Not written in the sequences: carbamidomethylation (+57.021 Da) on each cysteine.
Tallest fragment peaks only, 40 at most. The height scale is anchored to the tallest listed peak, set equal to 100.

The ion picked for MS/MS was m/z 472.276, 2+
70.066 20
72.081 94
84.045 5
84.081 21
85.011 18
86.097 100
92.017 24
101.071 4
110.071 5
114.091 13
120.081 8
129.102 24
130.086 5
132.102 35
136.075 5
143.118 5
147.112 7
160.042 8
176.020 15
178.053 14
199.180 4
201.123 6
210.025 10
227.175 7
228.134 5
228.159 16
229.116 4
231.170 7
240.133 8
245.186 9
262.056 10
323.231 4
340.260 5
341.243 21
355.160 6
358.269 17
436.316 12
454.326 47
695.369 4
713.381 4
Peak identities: 132.102 is y1, 231.170 is y2, 713.381 is b7, 114.091 is y1-H2O, 240.133 is b2-H2O, 355.160 is b3-H2O, 695.369 is b7-H2O, 201.123 is int DI-CO, 228.134 is int VGA, 229.116 is int DI, 72.081 is imm V, 84.045 is imm E-H2O, 84.081 is imm K-NH3, 86.097 is imm L/I
Top candidate: EKDIVGAVL (very weak, 30%)
Precursor neutral mass: 942.537 Da

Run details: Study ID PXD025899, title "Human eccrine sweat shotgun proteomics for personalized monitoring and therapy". Taxonomy: Homo sapiens. Sample details: material: eccrine sweat; clinical group: healthy. The protease here was trypsin. Measured on Q Exactive Plus. Fragment peaks have been charge-reduced to 1+ wherever their charge could be determined.